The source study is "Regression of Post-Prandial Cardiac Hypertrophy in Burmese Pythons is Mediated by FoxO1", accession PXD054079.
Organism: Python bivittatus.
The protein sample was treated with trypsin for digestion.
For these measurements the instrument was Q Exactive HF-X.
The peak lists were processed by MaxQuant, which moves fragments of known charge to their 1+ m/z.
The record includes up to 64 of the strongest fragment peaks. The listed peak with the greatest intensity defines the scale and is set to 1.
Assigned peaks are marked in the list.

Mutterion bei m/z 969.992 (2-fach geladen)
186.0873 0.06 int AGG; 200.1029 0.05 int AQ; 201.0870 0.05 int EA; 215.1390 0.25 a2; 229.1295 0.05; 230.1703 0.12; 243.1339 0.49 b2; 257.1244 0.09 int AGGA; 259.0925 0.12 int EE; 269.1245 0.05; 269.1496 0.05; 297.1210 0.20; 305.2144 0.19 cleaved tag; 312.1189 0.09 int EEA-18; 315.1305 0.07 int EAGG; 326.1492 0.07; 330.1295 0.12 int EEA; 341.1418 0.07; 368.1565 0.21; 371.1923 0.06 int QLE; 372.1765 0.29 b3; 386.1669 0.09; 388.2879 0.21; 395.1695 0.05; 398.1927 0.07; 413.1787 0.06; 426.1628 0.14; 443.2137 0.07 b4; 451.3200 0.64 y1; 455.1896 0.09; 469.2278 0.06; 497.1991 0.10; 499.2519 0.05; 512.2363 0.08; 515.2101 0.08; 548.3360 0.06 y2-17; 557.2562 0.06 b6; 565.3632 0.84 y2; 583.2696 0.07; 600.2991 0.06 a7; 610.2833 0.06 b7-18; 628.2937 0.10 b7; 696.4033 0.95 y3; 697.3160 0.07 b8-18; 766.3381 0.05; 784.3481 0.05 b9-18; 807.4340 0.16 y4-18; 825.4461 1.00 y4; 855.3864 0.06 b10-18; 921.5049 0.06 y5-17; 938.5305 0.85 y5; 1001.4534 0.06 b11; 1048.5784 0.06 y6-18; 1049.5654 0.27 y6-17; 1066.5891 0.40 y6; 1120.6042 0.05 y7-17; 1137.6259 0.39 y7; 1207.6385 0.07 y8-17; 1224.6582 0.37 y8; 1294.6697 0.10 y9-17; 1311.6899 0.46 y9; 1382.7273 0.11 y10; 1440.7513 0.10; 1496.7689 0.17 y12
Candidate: LEEAGGASSAQLEMNK(tmtpro)
ID confidence: almost certain
Mods: a TMTpro tag on K16; Monoisotopic mass: 1937.9689 Da; Explained intensity: 82%; Bond coverage: 13 of 15; Source protein: Myosin heavy chain, cardiac muscle isoform isoform X3 (LOC103050634, A0A9F2QWV4); Protein positions: 1240-1255; Order not fixed by the main ion series: L1-E2